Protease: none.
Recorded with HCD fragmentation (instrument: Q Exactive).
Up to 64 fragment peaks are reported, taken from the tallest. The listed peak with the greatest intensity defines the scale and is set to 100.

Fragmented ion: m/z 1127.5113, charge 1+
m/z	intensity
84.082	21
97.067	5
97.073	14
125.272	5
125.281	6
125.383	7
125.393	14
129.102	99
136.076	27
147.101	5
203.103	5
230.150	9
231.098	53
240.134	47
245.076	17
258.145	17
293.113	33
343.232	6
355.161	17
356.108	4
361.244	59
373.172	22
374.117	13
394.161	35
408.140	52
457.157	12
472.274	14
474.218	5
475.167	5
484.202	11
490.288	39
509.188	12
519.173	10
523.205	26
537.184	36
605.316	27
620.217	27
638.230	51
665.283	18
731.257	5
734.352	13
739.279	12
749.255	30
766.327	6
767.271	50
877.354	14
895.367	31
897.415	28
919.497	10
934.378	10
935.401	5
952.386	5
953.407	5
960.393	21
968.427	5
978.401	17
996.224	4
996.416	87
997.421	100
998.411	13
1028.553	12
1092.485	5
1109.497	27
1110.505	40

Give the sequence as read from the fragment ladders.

The precursor sits at m/z 1127.5113 with charge 1+, so the neutral mass is 1126.504 Da.

y ladder, starting at 19.018 for water plus a proton, read from the C-terminus:
y(n) 361.244: +342.226 = unidentified residues
y(n) 490.288: +129.044 = E
y(n) 605.316: +115.028 = D
y(n) 734.352: +129.036 = E
y(n) 897.415: +163.063 = Y
Subtract the last y ion from the whole peptide (MH+): 230.10 = perhaps E + T, or M + V (order unknown)

b series, read from the N-terminus, beginning at a proton (1.007):
b2 231.098: +230.091 = perhaps E + T, or M + V (order unknown)
b3 394.161: +163.063 = Y
b4 523.205: +129.044 = E
b5 638.230: +115.025 = D
b6 767.271: +129.041 = E
b7 895.367: +128.096 = K
b8 996.416: +101.049 = T
The whole peptide (MH+ - H2O) lies 113.08 above the last b ion, matching L/I

Putting the steps together: [230.091]YEDEKTL. This is not a full sequence. Any L could be I.

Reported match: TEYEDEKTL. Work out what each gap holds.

The gap of 230.091 is TE, calculated 230.090.
Its calculated mass is 1126.503 Da, and the precursor gives 1126.504.

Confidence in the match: 99%
What each peak is: imm K-NH3 at 84.082, imm Y at 136.076, a2 at 203.103, int(KT) at 230.150, b2 at 231.098, int(EK-H2O) at 240.134, int(ED) at 245.076, int(EK) at 258.145, int(EY) at 293.113, y3-H2O at 343.232, int(DEK-H2O) at 355.161, int(EDE-H2O) at 356.108, y3 at 361.244, int(DEK) at 373.172, int(EDE) at 374.117, b3 at 394.161, int(YED) at 408.140, y4-H2O at 472.274, int(DEKT) at 474.218, y4 at 490.288, b4 at 523.205, int(EYED) at 537.184, y5 at 605.316, b5-H2O at 620.217, b5 at 638.230, y6 at 734.352, a6 at 739.279, b6-H2O at 749.255, b6 at 767.271, b7-H2O at 877.354, b7 at 895.367, y7 at 897.415, a8 at 968.427, b8-H2O at 978.401, b8 at 996.416, b8 iso1 at 997.421, parent-H2O at 1109.497